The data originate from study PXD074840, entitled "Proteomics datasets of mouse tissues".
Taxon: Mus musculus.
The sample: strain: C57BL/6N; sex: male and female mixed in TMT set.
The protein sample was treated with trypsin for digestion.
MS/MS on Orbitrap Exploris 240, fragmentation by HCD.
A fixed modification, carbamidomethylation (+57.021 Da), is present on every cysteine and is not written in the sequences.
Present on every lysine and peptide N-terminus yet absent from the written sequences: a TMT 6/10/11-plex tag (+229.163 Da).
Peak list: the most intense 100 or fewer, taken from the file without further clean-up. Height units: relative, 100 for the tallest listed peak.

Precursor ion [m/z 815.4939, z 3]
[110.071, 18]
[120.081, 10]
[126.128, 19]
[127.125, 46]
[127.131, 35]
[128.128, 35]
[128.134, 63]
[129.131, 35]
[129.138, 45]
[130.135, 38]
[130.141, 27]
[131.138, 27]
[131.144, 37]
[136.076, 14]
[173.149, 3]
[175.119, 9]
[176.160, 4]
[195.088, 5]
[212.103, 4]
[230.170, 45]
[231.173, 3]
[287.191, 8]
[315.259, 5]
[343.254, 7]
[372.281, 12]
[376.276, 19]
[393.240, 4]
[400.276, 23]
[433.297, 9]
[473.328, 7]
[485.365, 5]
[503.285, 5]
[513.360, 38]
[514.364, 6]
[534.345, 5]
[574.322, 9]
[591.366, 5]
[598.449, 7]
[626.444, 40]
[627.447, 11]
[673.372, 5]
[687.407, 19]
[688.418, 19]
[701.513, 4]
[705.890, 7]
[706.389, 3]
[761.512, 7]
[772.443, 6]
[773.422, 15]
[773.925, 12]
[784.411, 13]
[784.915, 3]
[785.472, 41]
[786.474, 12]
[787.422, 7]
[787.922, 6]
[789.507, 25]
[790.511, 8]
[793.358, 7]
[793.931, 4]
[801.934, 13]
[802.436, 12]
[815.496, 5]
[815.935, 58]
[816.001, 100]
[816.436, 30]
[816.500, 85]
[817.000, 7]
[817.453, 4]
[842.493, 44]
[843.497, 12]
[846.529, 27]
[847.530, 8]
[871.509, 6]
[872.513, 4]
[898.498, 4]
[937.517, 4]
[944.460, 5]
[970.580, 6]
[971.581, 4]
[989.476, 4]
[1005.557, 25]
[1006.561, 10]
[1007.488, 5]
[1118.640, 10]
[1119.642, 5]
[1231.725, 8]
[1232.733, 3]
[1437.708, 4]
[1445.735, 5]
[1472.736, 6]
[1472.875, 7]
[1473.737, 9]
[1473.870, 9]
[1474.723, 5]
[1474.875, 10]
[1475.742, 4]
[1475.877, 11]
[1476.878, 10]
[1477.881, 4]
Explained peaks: 376.276 y1 +K, 701.513 y4 +VLI, 591.366 y8²⁺, 343.254 b1 +L, 673.372 b4 +QSD, 772.443 b5 +V, 871.509 b6 +V, 970.580 b7 +V, 315.259 a1, 815.496 p³⁺, 110.071 Imm-H, 230.170 intact tag, 126.128 reporter, 127.125 reporter, 127.131 reporter, 128.128 reporter, 128.134 reporter, 129.131 reporter, 129.138 reporter, 130.135 reporter, 130.141 reporter, 131.138 reporter, 131.144 reporter, 231.173 intact tag 13C, 872.513 b6 13C, 971.581 b7 13C
Suggested sequence: LQSDVVVPVPQSHQVLIK
Estimated probability: 90%
Modified residues: only the fixed ones
Formula: C106[13C]8H192N26[15N]2O30
Theoretical neutral mass: 2443.4568 Da
Precursor mass error: +1.2 ppm
Explained intensity: 35%
Bonds covered: 8 of 17
Organism: Mus musculus
Stretches of unproven order: Q2-D4, P8-P10, Q11-Q14, V15-I17